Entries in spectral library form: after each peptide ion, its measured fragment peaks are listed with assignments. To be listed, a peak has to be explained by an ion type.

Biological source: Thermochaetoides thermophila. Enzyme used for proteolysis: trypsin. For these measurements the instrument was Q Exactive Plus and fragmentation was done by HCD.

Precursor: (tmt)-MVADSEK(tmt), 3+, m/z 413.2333
102.055 ... 55 (imm. E); 175.071 ... 34 (internal-DS-CO); 185.055 ... 25 (internal-DS-H2O); 187.071 ... 33 (internal-AD); 189.087 ... 65 (internal-SE-CO); 199.071 ... 38 (internal-SE-H2O); 203.066 ... 15 (internal-DS); 217.081 ... 28 (internal-SE);
230.170 ... 280 (intact tag); 244.157 ... 67 (y2-H2O^2); 287.673 ... 11 (y3-H2O^2); 333.215 ... 105 (a1); 359.248 ... 21 (y1-NH3); 361.210 ... 458 (b1); 376.275 ... 999 (y1); 432.283 ... 119 (a2);
460.278 ... 725 (b2); 487.306 ... 178 (y2-H2O); 503.320 ... 44 (a3); 505.317 ... 296 (y2); 531.315 ... 367 (b3); 574.344 ... 46 (y3-H2O); 592.349 ... 188 (y3); 646.342 ... 510 (b4);
689.366 ... 43 (y4-H2O); 705.379 ... 26 (a5); 707.376 ... 55 (y4); 715.364 ... 94 (b5-H2O); 733.375 ... 64 (b5)
ID confidence: confident, 99%

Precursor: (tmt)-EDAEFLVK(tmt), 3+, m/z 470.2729
102.055 ... 25 (imm. E); 120.080 ... 517 (imm. F); 230.170 ... 94 (intact tag); 233.164 ... 41 (internal-FL-CO); 238.175 ... 18 (y2^2); 261.159 ... 16 (internal-FL); 359.212 ... 30 (b1); 359.247 ... 13 (y1-NH3);
376.275 ... 806 (y1); 474.239 ... 193 (b2); 475.343 ... 944 (y2); 517.281 ... 25 (a3); 545.276 ... 227 (b3); 588.427 ... 200 (y3); 646.324 ... 163 (a4); 674.318 ... 999 (b4);
735.495 ... 45 (y4); 793.392 ... 166 (a5); 803.376 ... 23 (b5-H2O); 821.386 ... 580 (b5); 906.477 ... 21 (a6); 934.471 ... 89 (b6)
ID confidence: confident, 99%